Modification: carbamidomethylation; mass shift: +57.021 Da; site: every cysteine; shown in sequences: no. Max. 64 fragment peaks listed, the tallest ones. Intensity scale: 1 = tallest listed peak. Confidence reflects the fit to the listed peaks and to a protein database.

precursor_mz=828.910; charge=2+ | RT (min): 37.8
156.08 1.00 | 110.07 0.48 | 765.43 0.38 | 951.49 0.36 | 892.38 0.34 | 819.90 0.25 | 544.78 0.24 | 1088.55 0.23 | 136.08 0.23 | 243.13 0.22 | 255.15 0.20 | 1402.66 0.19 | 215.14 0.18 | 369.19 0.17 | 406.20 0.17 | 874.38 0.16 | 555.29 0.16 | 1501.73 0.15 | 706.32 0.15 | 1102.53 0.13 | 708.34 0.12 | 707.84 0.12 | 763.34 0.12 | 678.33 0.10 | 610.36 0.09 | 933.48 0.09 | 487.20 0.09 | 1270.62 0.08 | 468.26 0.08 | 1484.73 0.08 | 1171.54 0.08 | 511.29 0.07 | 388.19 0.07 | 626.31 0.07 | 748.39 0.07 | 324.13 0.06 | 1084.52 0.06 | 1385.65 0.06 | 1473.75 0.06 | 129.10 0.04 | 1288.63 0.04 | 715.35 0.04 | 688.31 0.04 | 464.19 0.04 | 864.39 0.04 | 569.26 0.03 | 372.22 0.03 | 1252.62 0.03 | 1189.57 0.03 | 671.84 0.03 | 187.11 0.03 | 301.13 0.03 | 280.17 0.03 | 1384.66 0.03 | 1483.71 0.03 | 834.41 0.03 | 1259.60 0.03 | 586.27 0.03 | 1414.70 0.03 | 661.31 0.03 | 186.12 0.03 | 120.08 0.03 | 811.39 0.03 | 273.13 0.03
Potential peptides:
- EIYYHGEPISVNVH (high, 99%)
Modifications: none
Molecular formula: C76H109N19O23
Cleavages seen: 11 of 13
Protein: Beta-arrestin-1 (ARRB1, P49407)
Position in protein: 206-219
Species: Homo sapiens
Neutral mass: 1655.805 Da
Interpreted peaks: 110.07 -> Imm-H, 136.08 -> Imm-Y, 156.08 -> y1, 187.11 -> SV internal, 215.14 -> a2, 243.13 -> b2, 255.15 -> y2, 324.13 -> HGE internal, 369.19 -> y3, 388.19 -> b3-H2O, 406.20 -> b3, 464.19 -> YYH internal, 468.26 -> y4, 487.20 -> YHGE internal, 511.29 -> PISVN internal, 544.78 -> y10++, 555.29 -> y5, 569.26 -> b4, 586.27 -> b10-H2O++, 610.36 -> PISVNV internal, 626.31 -> y11++, 678.33 -> a5, 688.31 -> b5-H2O, 706.32 -> b5, 707.84 -> y12++, 708.34 -> y12++ 13C, 763.34 -> b6, 765.43 -> y7, 819.90 -> precursor-H2O++, 864.39 -> a7, 874.38 -> b7-H2O, 892.38 -> b7, 933.48 -> y9-H2O, 951.49 -> y9, 1084.52 -> b9-H2O, 1088.55 -> y10, 1102.53 -> b9, 1171.54 -> b10-H2O, 1189.57 -> b10, 1270.62 -> b11-H2O, 1288.63 -> b11, 1384.66 -> b12-H2O, 1385.65 -> b12-NH3, 1402.66 -> b12, 1414.70 -> y12, 1473.75 -> a13, 1483.71 -> b13-H2O, 1484.73 -> b13-NH3, 1501.73 -> b13

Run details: The sample was sourced from Homo sapiens. The fragmentation method was HCD.